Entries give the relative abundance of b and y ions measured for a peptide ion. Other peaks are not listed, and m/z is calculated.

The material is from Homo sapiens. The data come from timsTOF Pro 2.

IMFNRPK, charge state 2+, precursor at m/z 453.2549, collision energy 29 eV
x 147.113; intensity 8; label y1 | x 244.166; intensity 12; label y2 | x 245.132; intensity 6; label b2 | x 392.200; intensity 2; label b3
x 400.267; intensity 13; label y3 | x 514.310; intensity 18; label y4 | x 661.378; intensity 100; label y5 | x 662.344; intensity 8; label b5
x 792.419; intensity 49; label y6

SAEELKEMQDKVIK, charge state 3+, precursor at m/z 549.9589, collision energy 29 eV
x 301.697; intensity 15; label y5++ | x 417.162; intensity 33; label b4 | x 530.246; intensity 33; label b5 | x 559.816; intensity 100; label y9++
x 602.387; intensity 62; label y5 | x 616.358; intensity 30; label y10++ | x 645.306; intensity 41; label b11++ | x 694.840; intensity 77; label b12++
x 730.446; intensity 34; label y6 | x 745.400; intensity 30; label y12++ | x 780.919; intensity 57; label y13++ | x 861.486; intensity 33; label y7
x 918.424; intensity 37; label b8 | x 990.529; intensity 65; label y8

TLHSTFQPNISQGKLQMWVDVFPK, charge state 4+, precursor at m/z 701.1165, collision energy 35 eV
x 244.166; intensity 60; label y2 | x 344.177; intensity 56; label b6++ | x 352.198; intensity 74; label b3 | x 391.234; intensity 82; label y3
x 439.230; intensity 79; label b4 | x 456.732; intensity 48; label b8++ | x 490.302; intensity 62; label y4 | x 513.754; intensity 44; label b9++
x 540.278; intensity 13; label b5 | x 570.296; intensity 26; label b10++ | x 605.329; intensity 55; label y5 | x 687.346; intensity 100; label b6
x 704.398; intensity 44; label y6 | x 724.392; intensity 82; label y12++ | x 770.399; intensity 77; label b14++ | x 788.421; intensity 30; label y13++
x 815.405; intensity 16; label b7 | x 831.937; intensity 26; label y14++ | x 888.479; intensity 31; label y15++ | x 890.477; intensity 55; label y7
x 994.027; intensity 48; label y17++ | x 1021.518; intensity 13; label y8 | x 1026.500; intensity 64; label b9 | x 1226.616; intensity 35; label b11
x 1262.660; intensity 30; label y10 | x 1447.777; intensity 13; label y12

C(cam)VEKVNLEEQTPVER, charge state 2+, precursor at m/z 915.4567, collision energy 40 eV
x 389.149; intensity 28; label b3 | x 500.283; intensity 32; label y4 | x 616.312; intensity 15; label b5 | x 987.474; intensity 59; label y8
x 1100.558; intensity 100; label y9 | x 1214.601; intensity 65; label y10 | x 1313.670; intensity 16; label y11 | x 1570.807; intensity 37; label y13

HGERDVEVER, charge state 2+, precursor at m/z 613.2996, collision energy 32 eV
x 403.230; intensity 100; label y3 | x 480.231; intensity 72; label b4 | x 532.273; intensity 36; label y4 | x 595.258; intensity 90; label b5
x 631.341; intensity 43; label y5 | x 746.368; intensity 72; label y6 | x 823.369; intensity 67; label b7 | x 902.469; intensity 59; label y7
x 922.438; intensity 71; label b8 | x 1051.480; intensity 18; label b9 | x 1088.533; intensity 67; label y9

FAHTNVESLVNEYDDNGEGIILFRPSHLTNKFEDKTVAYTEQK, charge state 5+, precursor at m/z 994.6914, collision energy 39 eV
x 286.135; intensity 100; label b5++ | x 457.219; intensity 60; label b4 | x 500.248; intensity 54; label b9++ | x 549.783; intensity 74; label b10++
x 571.262; intensity 49; label b5 | x 606.804; intensity 42; label b11++ | x 670.331; intensity 24; label b6 | x 671.325; intensity 25; label b12++
x 739.362; intensity 15; label y6 | x 752.857; intensity 13; label b13++ | x 799.373; intensity 54; label b7 | x 810.370; intensity 15; label b14++
x 886.405; intensity 50; label b8 | x 939.478; intensity 55; label y8 | x 999.489; intensity 31; label b9 | x 1098.558; intensity 26; label b10
x 1212.601; intensity 50; label b11 | x 1341.643; intensity 49; label b12

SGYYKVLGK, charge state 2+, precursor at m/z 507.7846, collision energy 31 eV
x 204.134; intensity 35; label y2 | x 308.124; intensity 100; label b3 | x 317.218; intensity 100; label y3 | x 416.287; intensity 96; label y4
x 471.187; intensity 65; label b4 | x 544.382; intensity 63; label y5 | x 599.282; intensity 10; label b5 | x 698.351; intensity 24; label b6
x 707.445; intensity 49; label y6 | x 811.435; intensity 55; label b7 | x 868.456; intensity 11; label b8 | x 870.508; intensity 71; label y7
x 927.530; intensity 20; label y8

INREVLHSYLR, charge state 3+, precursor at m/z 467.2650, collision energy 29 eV
x 288.203; intensity 26; label y2 | x 306.677; intensity 73; label b5++ | x 338.182; intensity 80; label y5++ | x 384.235; intensity 20; label b3
x 394.724; intensity 9; label y6++ | x 451.266; intensity 65; label y3 | x 475.264; intensity 10; label b8++ | x 513.278; intensity 86; label b4
x 538.298; intensity 100; label y4 | x 612.346; intensity 59; label b5 | x 613.338; intensity 42; label b10++ | x 643.852; intensity 10; label y10++
x 675.357; intensity 97; label y5 | x 725.430; intensity 68; label b6 | x 788.441; intensity 22; label y6

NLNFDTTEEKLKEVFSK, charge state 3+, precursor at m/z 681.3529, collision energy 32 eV
x 228.134; intensity 49; label b2 | x 381.213; intensity 67; label y3 | x 480.282; intensity 76; label y4 | x 669.369; intensity 18; label y11++
x 719.893; intensity 16; label y12++ | x 737.419; intensity 51; label y6 | x 777.406; intensity 95; label y13++ | x 850.503; intensity 100; label y7
x 850.941; intensity 60; label y14++ | x 907.962; intensity 55; label y15++ | x 964.504; intensity 33; label y16++ | x 1107.641; intensity 61; label y9
x 1337.731; intensity 13; label y11

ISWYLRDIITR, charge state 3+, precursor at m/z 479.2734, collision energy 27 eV
x 276.167; intensity 35; label y2 | x 387.235; intensity 69; label y6++ | x 389.251; intensity 38; label y3 | x 443.777; intensity 51; label y7++
x 502.335; intensity 51; label y4 | x 525.309; intensity 83; label y8++ | x 617.362; intensity 26; label y5 | x 618.348; intensity 100; label y9++
x 661.864; intensity 96; label y10++ | x 1047.562; intensity 38; label b8

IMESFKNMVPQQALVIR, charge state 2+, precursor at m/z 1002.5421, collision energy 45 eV
x 288.203; intensity 61; label y2 | x 461.206; intensity 38; label b4 | x 608.275; intensity 40; label b5 | x 699.451; intensity 81; label y6
x 736.370; intensity 68; label b6 | x 827.510; intensity 60; label y7 | x 850.413; intensity 15; label b7 | x 924.562; intensity 100; label y8
x 981.453; intensity 42; label b8 | x 1023.631; intensity 15; label y9 | x 1080.522; intensity 14; label b9 | x 1154.671; intensity 56; label y10
x 1268.714; intensity 15; label y11 | x 1396.809; intensity 53; label y12 | x 1433.692; intensity 33; label b12

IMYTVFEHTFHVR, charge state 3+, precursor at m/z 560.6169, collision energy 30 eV
x 274.187; intensity 40; label y2 | x 398.714; intensity 86; label y6++ | x 411.246; intensity 25; label y3 | x 536.770; intensity 54; label y8++
x 558.315; intensity 57; label y4 | x 586.304; intensity 51; label y9++ | x 635.302; intensity 11; label b10++ | x 636.828; intensity 51; label y10++
x 659.362; intensity 33; label y5 | x 718.359; intensity 55; label y11++ | x 783.880; intensity 100; label y12++ | x 796.421; intensity 38; label y6
x 925.464; intensity 28; label y7 | x 1072.532; intensity 48; label y8 | x 1171.601; intensity 35; label y9 | x 1272.648; intensity 26; label y10
x 1435.712; intensity 13; label y11